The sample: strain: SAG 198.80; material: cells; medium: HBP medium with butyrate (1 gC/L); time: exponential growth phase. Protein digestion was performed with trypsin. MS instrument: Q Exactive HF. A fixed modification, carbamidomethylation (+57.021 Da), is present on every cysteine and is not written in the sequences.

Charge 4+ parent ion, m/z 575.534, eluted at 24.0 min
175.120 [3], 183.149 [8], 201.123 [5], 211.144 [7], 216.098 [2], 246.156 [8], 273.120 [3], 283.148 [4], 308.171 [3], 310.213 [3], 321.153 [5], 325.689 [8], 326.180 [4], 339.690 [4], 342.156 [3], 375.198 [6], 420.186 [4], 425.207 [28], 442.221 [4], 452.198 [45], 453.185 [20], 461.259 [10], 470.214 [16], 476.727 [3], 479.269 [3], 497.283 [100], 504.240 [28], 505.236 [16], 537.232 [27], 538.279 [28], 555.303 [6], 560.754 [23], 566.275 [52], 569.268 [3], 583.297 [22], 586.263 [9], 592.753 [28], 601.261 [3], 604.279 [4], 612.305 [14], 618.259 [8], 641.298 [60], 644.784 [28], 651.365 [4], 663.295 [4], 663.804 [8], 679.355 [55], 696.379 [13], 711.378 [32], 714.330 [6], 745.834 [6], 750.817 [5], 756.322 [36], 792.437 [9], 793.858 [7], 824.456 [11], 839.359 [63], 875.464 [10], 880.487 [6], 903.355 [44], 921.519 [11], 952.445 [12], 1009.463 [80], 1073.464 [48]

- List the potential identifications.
  QFGHIILTTSQGIM[Oxidation]DHEEAR - 0.99

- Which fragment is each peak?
  m/z 175.12: y1
m/z 216.10: int SQ
m/z 246.16: y2
m/z 273.12: int SQG
m/z 283.15: b5-H2O^2+
m/z 308.17: int GHI
m/z 321.15: y5^2+
m/z 339.69: b6-H2O^2+
m/z 342.16: int FGH
m/z 375.20: y3
m/z 442.22: a4
m/z 452.20: b4-H2O
m/z 453.19: b4-NH3
m/z 470.21: b4
m/z 497.28: b9-H2O^2+
m/z 504.24: y4
m/z 505.24: y9-CH4SO^2+
m/z 537.23: y9^2+
m/z 555.30: a5
m/z 566.28: b5-NH3
m/z 569.27: y10-CH4SO^2+
m/z 583.30: b5
m/z 592.75: y10-NH3^2+
m/z 601.26: y10^2+
m/z 641.30: y5
m/z 644.78: y11^2+
m/z 679.36: b6-NH3
m/z 696.38: b6
m/z 745.83: y13^2+
m/z 756.32: y6
m/z 792.44: b7-NH3
m/z 793.86: y14-NH3^2+
m/z 839.36: y7-CH4SO
m/z 903.36: y7
m/z 952.45: y8-CH4SO
m/z 1009.46: y9-CH4SO
m/z 1073.46: y9

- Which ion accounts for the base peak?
  m/z 497.283, ion b9-H2O^2+, the first 9 residues (QFGHIILTT), charge 2+ after loss of water.